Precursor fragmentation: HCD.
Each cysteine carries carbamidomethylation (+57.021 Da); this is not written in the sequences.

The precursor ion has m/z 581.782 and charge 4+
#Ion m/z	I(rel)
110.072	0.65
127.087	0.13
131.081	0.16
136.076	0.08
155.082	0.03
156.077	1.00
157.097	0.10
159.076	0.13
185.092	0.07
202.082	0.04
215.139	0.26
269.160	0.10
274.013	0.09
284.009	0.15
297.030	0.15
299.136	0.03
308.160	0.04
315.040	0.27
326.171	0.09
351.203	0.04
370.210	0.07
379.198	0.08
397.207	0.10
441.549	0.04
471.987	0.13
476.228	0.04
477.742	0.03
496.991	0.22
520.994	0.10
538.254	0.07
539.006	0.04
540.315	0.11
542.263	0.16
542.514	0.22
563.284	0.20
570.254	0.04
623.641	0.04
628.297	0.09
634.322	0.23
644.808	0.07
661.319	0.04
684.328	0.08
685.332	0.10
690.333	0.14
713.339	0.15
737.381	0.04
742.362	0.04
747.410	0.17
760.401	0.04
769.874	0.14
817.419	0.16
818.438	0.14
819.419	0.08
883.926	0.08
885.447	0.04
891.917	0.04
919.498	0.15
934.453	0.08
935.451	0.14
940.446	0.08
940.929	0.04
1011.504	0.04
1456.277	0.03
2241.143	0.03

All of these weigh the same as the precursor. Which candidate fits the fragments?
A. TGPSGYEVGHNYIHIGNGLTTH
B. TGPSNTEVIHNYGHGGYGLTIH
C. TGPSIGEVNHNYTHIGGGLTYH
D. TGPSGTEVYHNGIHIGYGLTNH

The answer is TGPSNTEVIHNYGHGGYGLTIH, option B. b and y ions matched to peaks: 4 for A, 17 for B, 6 for C and 5 for D.

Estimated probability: 99%
Peak annotations:
  156.077 y1
  110.072 imm(H)
  215.139 internal-LT
  542.514 y20(4+) M+1
  817.419 y8
  542.263 y20(4+)
  131.081 a2
  713.339 y13(2+)
  769.874 y14(2+)
  690.333 y19(3+)
  127.087 internal-GP-CO
  159.076 b2
  540.315 y5
  269.160 y2
  157.097 internal-PS-CO
  628.297 internal-PSNTEV
  934.453 y17(2+)
  883.926 y16(2+)
  136.076 imm(Y)
  819.419 y15(2+)
  370.210 y3
  644.808 y12(2+)
  185.092 internal-PS
  202.082 internal-SN
  661.319 y18(3+)
  760.401 y7
  1011.504 y10
  299.136 internal-PSN
  477.742 y9(2+)
  155.082 internal-GP